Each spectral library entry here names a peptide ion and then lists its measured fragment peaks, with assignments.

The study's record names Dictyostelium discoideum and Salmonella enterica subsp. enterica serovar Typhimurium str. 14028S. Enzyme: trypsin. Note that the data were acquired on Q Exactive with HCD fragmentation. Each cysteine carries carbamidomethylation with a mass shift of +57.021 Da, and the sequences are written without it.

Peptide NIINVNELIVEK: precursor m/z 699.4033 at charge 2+
101.07/224
110.07/198
116.07/156
120.08/394
129.10/380 = y1-H2O
130.09/371 = y1-NH3
136.08/653
138.05/218
141.10/590
147.11/705 = y1
155.12/1000
173.09/170
175.12/163
183.11/1257
185.16/153
186.12/211 = int. NV-CO
199.18/243 = int. II-CO
200.14/9999 = a2
201.09/203
201.12/305 = int. VE-CO
211.11/212 = b2-NH3
214.12/275 = int. NV
214.15/416
227.17/226 = int. II
228.13/4895 = b2
229.12/159 = int. VE
242.15/226
244.09/372 = int. NE
258.14/456 = y2-H2O
260.20/174
276.15/469 = y2
282.18/245
323.21/163 = b3-H2O
327.20/211 = int. INV
341.22/989 = b3
357.18/823 = int. NEL
375.22/1152 = y3
455.25/211
456.24/293 = int. VNEL
457.20/368 = int. NVNE
470.26/436 = int. NELI
488.31/821 = y4
553.26/283
554.33/171 = b5
569.33/249
570.29/751
601.39/632 = y5
638.35/155
666.34/389
683.37/826
684.38/169
730.44/282 = y6
775.89/218
779.42/209
782.45/224
796.46/268
832.44/198
844.47/1187 = y7
943.54/789 = y8
1040.57/264 = y9-NH3
1057.59/1767 = y9
1068.55/187
1170.67/1606 = y10
1293.72/156
Match confidence: secure

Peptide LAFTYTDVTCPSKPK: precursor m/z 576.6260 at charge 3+
101.07/792
110.07/709
120.08/9999 = immonium F
123.12/1083
129.10/4742 = y1-H2O
130.09/992 = y1-NH3
133.04/887 = immonium C(cam)
136.08/4154 = immonium Y
139.04/1109
141.10/626
143.12/2708
147.11/2447 = y1
157.13/5376 = a2
160.04/693
173.13/1009
175.12/1088
177.10/902
178.05/2427
179.03/2378
181.06/817
183.15/630
185.13/3078 = b2
187.14/2220
199.18/563
201.12/973
204.13/2130
209.09/807
210.02/2625
215.14/1828
221.13/826
237.12/944
239.10/1545
244.09/643
244.16/3645 = y2
249.12/964
260.11/2118
261.15/786
265.12/1064
267.06/632
285.07/1950
287.05/734
288.06/761
299.06/1928
313.18/2751 = int. PSK
355.07/3913
357.18/602
376.23/2362
406.10/1760
420.72/893
445.24/656
488.28/570
535.26/924
556.34/4453 = y5
648.82/802
698.84/736 = y12++
716.37/654 = y6
772.37/829 = y13++
817.41/2695 = y7
840.44/1112
867.43/674
868.38/625
1031.50/1156 = y9
1132.56/1040 = y10
1295.62/632 = y11
Match confidence: secure

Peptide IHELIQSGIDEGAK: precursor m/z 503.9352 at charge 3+
101.07/3430 = immonium Q
110.07/1302 = immonium H
120.08/588
129.07/596 = int. GA
129.10/1930 = y1-H2O
130.09/906 = y1-NH3
136.08/1665
143.12/1826
147.11/1822 = y1
166.06/1110
175.12/635
187.11/390
198.09/496
199.07/330
215.14/640 = int. EL-CO
218.15/734 = y2
223.15/415 = a2
233.14/808
234.12/975
243.13/778 = int. EL
245.08/627 = int. DE
251.15/4130 = b2
265.12/615
267.11/1049 = int. HE
275.17/3264 = y3
289.69/1627
299.06/883
302.10/1277 = int. DEG
323.17/421
341.18/604
356.22/384 = int. ELI
362.18/880 = b3-H2O
380.19/7895 = b3
386.20/1186 = y4-H2O
404.21/3305 = y4
408.18/1621
431.27/796
434.71/364
443.72/1127 = y9-H2O++
454.56/418
458.31/338
461.26/335
465.28/1431 = a4
466.25/587
493.28/9999 = b4
501.23/360 = y5-H2O
519.24/6435 = y5
521.27/374
537.29/736
578.36/956 = a5
606.36/4235 = b5
621.33/453
632.32/1789 = y6
652.32/992
689.34/3718 = y7
715.41/875
734.41/458 = b6
758.36/519 = y8-H2O
765.39/387
776.38/6357 = y8
844.45/411
861.45/351 = b8-NH3
869.40/1014
887.41/1467 = y9-NH3
Match confidence: secure

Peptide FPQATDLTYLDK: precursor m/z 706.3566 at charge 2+
101.07/2267 = immonium Q
110.07/382
120.08/2595 = immonium F
129.10/1822 = y1-H2O
130.09/855 = y1-NH3
136.08/1249 = immonium Y
147.11/2142 = y1
159.09/1086
171.15/340
175.12/333
178.05/520
187.14/501
198.12/398
199.14/446
200.07/343
200.14/854
216.10/352
217.13/1373 = a2
226.12/2472
228.13/1294
233.13/1020
245.13/537 = b2
252.06/402
258.16/324
261.12/1924
261.15/311
262.14/1133 = y2
266.16/953
268.10/492
284.17/951
296.10/2917
297.08/1180
297.16/1079 = int. PQA
314.11/2169
364.16/456
382.17/324
389.18/9999
399.20/345
419.19/366
427.19/1174 = b4-NH3
428.25/463
446.26/324
447.23/524
488.25/2551
538.28/540 = y4
561.28/449
575.28/2096 = y10-H2O++
623.82/479 = y11-H2O++
624.31/858 = y11-NH3++
632.82/1777 = y11++
639.34/420 = y5
752.41/538 = y6
767.36/346
821.43/1238
867.44/522 = y7
868.43/320
968.48/1128 = y8
984.49/1875
1039.53/2563 = y9
1095.54/398
1097.53/340
1149.56/327 = y10-H2O
1150.54/1267 = y10-NH3
1167.58/860 = y10
Match confidence: secure

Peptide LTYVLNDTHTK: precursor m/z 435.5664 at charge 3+
100.99/539
110.07/613 = immonium H
120.08/1217
125.11/442
129.10/1766 = y1-H2O
130.09/681 = y1-NH3
136.08/4807 = immonium Y
142.12/1604
143.12/1310
147.11/1245 = y1
152.11/595
169.13/248
171.15/862
175.11/601
175.12/462
183.11/231
183.15/422
185.16/769
187.14/2369 = a2
199.14/410
199.18/1044
201.12/199
208.95/2697
210.93/228
210.95/9999
211.14/209
212.95/3303
213.16/402
215.14/1239 = b2
228.13/231
233.16/674
235.14/3361
237.12/2732
239.11/515
244.16/634
247.11/256
248.16/516 = y2
256.20/488
261.12/197
263.14/1118
265.12/1398
275.10/379
320.92/754
322.92/2763
324.91/689
360.19/447 = b3-H2O
364.19/398 = y9+++
367.21/215 = y3-H2O
385.22/532 = y3
414.71/246 = y7++
425.20/451
468.25/444 = y4-H2O
486.27/668 = y4
588.31/682
601.29/735 = y5
635.33/596
670.41/243
682.31/206
697.31/447
715.33/1744 = y6
810.40/612 = y7-H2O
811.39/381 = y7-NH3
828.42/3496 = y7
927.48/998 = y8
Match confidence: secure